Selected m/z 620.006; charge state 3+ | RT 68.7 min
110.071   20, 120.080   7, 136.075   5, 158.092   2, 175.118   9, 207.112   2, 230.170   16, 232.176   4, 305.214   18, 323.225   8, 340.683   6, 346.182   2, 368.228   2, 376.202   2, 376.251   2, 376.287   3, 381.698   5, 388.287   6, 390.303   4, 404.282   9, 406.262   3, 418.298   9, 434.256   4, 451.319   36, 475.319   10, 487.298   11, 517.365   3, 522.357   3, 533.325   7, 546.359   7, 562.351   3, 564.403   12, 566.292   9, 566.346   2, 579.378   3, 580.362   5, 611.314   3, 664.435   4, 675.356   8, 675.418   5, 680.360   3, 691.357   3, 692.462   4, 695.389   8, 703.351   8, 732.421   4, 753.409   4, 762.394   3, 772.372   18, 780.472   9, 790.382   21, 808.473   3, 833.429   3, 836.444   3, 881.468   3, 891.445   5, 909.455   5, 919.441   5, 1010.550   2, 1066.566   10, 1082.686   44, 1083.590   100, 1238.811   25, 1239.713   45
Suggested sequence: [+304.2071]-TC[+57.0215]HSFIIN[+0.9840]EK[+304.2071] (99%)
Mods: a TMTpro tag on the N-terminus, carbamidomethylation on C2, deamidation on N8 and a TMTpro tag on K10
Formula: C70[13C]14H134N16[15N]4O24S
Intensity explained: 28%
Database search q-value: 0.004
From protein: Eukaryotic translation initiation factor 3 subunit C (Eif3c, Q8R1B4)
Location: 749-758
Organism: Mus musculus
Precursor neutral mass: 1856.996 Da
Stretches of unproven order: F5-I6
Identified fragments:
  451.319 y(1)
  790.382 b(4)
  110.071 imm H
  305.214 tag ion
  772.372 b(4)-H2O
  566.292 b(2)
  703.351 b(3)
  695.389 y(3)
  675.356 a(3)
  120.080 imm F
  919.441 b(5)-H2O
  580.362 y(2)
  562.351 y(2)-H2O
  808.473 y(4)
  406.262 b(1)

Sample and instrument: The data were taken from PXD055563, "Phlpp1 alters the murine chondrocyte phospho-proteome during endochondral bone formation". Sample organism: Mus musculus. Recorded for this sample: material: chondrocytes; extract: total protein (unenriched); fraction: 04. The digestion used trypsin. The data come from Orbitrap Fusion Lumos.